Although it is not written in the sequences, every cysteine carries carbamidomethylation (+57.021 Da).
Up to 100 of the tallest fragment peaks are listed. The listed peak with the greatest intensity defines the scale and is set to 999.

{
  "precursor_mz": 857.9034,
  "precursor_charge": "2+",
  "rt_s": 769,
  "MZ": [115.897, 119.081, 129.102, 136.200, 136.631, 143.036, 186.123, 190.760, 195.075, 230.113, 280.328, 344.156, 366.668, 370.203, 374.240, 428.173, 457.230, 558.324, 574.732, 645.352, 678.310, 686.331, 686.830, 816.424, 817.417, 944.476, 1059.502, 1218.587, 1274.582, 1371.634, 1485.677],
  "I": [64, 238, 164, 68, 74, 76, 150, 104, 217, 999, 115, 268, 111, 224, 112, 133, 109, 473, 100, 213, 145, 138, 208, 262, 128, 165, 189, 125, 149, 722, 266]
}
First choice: TQNPSQDQGNSPSGKGL, 0.50; TQNPSQDQGNSPSGKGI, 0.50
The sequence fits with Ile and with Leu.
Peak assignments, assuming the first: 230.113 b2 | 1371.634 y14 | 558.324 y6 | 344.156 b3 | 1485.677 y15 | 816.424 y9 | 645.352 y7 | 686.830 y14^2 iso1 | 1059.502 y11 | 944.476 y10 | 186.123 internal GK | 1274.582 y13 | 686.331 y14^2 | 428.173 internal PSQD | 374.240 y4

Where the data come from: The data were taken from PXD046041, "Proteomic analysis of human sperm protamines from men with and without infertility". This sample is of Homo sapiens origin. Experimental condition: material: sperm; extract: acid-extracted protamines, gel bands of protamine 1 and 2. Protease for the digest: chymotrypsin. Data acquired on Orbitrap Fusion Lumos.